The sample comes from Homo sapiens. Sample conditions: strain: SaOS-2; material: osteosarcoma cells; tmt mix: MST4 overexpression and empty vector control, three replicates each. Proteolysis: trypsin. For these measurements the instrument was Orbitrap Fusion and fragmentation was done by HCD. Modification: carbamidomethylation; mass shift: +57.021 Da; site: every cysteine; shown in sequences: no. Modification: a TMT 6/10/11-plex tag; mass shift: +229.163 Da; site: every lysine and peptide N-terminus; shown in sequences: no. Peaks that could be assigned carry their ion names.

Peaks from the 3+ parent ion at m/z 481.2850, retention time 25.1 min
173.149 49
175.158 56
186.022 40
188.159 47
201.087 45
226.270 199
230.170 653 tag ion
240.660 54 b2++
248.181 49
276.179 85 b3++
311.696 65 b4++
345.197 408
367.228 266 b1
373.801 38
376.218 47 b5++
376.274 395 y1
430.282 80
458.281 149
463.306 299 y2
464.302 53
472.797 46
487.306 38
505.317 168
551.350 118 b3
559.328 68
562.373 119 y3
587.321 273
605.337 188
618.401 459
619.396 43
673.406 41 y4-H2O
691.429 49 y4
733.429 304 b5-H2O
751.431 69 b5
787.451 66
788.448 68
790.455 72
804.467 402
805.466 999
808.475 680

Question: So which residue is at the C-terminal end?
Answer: Lysine, symbol K.

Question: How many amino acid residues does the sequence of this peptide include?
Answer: 9 residues.

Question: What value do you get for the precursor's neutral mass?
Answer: M = (m/z − 1.00728) × 3 = 1440.833 Da.

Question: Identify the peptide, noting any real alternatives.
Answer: {"HIAAEEVSK": "99%"}

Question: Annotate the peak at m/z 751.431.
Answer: The ion b5 gives the peak at m/z 751.431; it corresponds to the first 5 residues (HIAAE), charge 1+.

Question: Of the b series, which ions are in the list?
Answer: b1, b2, b3, b4 and b5.

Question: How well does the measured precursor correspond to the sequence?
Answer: The theoretical m/z is 481.2854, which gives an error of -0.7 ppm.

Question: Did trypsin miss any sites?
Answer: No missed cleavages.